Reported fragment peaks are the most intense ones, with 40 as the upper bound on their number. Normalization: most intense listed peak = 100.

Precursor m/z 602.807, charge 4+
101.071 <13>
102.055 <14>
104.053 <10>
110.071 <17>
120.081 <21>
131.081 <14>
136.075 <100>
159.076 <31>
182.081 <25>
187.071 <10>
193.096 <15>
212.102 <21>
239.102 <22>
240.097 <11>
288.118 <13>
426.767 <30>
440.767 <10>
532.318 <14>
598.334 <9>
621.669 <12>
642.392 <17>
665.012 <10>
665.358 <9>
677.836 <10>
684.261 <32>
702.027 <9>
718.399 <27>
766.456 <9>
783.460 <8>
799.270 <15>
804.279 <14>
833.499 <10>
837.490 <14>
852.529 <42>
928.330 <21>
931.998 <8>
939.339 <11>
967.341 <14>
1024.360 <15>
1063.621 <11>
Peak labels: 642.39 is y5 | 852.53 is y7 +PL | 426.77 is y7++ | 1063.62 is y9 +PN | 532.32 is y9++ | 718.40 is y13++ | 665.01 is y18+++ | 159.08 is b2 +TG | 288.12 is b3 +E | 131.08 is a2 | 101.07 is immonium Q | 102.06 is immonium E | 104.05 is immonium M | 110.07 is immonium H | 120.08 is immonium F
Likeliest peptide: TGEQMAAFHPSSTPNPLERPIK
Certainty: probable
PTMs: none
Formula: C105H166N30O33S
Intensity explained: 40%
Cleavages seen: 7 of 21
Species: Homo sapiens
Observed mass: 2407.199 Da

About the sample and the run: Organism: Homo sapiens. Experimental condition: extract: whole proteome; method: triplex SILAC (light/medium/heavy), basic reversed-phase fractionation, Q Exactive; silac mix: light lenalidomide 1 uM, medium lenalidomide 10 uM, heavy DMSO; fraction: 09. Fragmentation technique: HCD.